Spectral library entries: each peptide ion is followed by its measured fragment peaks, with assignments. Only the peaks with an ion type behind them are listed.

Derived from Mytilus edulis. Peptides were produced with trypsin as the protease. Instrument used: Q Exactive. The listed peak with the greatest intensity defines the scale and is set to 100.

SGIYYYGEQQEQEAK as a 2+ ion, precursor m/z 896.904
129.101	18	y1-H2O
130.085	5	y1-NH3
136.075	74	Imm-Y
147.112	8	y1
230.149	7	a3
258.105	6	internal EQ
258.143	54	b3
299.137	47	internal YY-CO
327.132	15	internal YY
393.212	10	a4
421.202	10	b4
458.220	11	y4-NH3
584.269	9	b5
732.346	12	y6
860.399	13	y7
1029.429	11	y9-NH3
1046.473	100	y9
1209.532	61	y10
1372.576	49	y11
1535.655	32	y12
ID confidence: near certain, 99%